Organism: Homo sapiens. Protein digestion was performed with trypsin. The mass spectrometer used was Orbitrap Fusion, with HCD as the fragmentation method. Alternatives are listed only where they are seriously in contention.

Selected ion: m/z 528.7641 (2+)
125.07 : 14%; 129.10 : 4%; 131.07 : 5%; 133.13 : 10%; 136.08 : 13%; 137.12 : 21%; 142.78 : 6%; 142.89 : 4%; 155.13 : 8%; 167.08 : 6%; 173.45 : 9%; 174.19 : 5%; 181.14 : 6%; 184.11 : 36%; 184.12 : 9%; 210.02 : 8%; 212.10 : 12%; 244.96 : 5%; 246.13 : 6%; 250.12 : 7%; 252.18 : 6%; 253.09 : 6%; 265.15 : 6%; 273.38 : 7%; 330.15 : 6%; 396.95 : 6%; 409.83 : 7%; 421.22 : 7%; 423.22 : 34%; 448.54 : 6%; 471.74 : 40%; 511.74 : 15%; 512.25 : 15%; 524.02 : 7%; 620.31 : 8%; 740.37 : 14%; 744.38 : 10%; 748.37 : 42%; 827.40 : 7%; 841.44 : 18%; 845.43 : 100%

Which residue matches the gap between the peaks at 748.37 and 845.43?
The gap equals 97.06 and corresponds to proline (P), which has a residue mass of 97.05.

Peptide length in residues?
10 amino acid residues.

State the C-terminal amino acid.
Lysine (K).

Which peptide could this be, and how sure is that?
NPPGASTYNK(+8)
Estimated probability: 99%

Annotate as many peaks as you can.
155.13 [y1] | 620.31 [y5] | 748.37 [y7] | 845.43 [y8] | 423.22 [y8^2] | 471.74 [y9^2] | 212.10 [b2] | 137.12 [y1-H2O] | 184.11 [a2] | 136.08 [immonium Y]

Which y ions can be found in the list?
y1, y5, y7, y8 and y9.

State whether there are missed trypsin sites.
Missed cleavages: none.